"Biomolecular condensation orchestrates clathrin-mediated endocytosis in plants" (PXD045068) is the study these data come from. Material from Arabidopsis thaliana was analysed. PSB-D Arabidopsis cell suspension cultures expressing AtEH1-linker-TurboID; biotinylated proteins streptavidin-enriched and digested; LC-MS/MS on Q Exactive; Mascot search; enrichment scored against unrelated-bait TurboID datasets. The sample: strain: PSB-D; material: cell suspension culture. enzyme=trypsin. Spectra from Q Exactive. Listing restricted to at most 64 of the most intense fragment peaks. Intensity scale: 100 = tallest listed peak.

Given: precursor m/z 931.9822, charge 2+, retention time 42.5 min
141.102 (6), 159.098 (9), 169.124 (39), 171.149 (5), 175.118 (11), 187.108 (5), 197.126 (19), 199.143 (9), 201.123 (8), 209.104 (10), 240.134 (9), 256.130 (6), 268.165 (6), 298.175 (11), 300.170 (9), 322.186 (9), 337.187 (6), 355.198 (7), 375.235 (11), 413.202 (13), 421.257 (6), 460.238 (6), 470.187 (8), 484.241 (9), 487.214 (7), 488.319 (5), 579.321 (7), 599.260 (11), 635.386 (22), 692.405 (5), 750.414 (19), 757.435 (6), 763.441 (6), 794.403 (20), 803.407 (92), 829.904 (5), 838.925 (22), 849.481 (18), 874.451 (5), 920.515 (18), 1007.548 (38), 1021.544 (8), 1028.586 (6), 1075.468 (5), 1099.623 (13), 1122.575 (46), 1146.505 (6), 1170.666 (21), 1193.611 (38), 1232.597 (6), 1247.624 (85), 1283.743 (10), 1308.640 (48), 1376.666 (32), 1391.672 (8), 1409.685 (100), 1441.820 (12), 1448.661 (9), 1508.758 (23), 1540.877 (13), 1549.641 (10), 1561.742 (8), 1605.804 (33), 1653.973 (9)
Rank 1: VSAPVTDADSAVDFLSLR [99%]
Calculated mass: 1861.9422 Da
Error: +4.1 ppm
Share of listed intensity explained: 62%
Cleavages seen: 15 of 17
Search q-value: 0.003
Neutral mass: 1861.950 Da
Termini: one end was not made by the enzyme
Order taken from the database: V1-S2, S16-L17
Fragment matches: {"y1+": 175.118, "y3+": 375.235, "y4+": 488.319, "y5+": 635.386, "y6+": 750.414, "y7+": 849.481, "y8+": 920.515, "y9+": 1007.548, "y10+": 1122.575, "y11+": 1193.611, "y12+": 1308.640, "y13+": 1409.685, "y14+": 1508.758, "y15+": 1605.804, "y15++": 803.407, "y16++": 838.925, "b2+": 187.108, "b4+": 355.198, "y13-H2O+": 1391.672, "y15-H2O++": 794.403, "b3-H2O+": 240.134, "b4-H2O+": 337.187, "internal PV": 197.126, "internal VT": 201.123, "internal SAP": 256.130, "internal APV": 268.165, "internal PVT": 298.175, "internal PVTD": 413.202, "internal PVTDA": 484.241}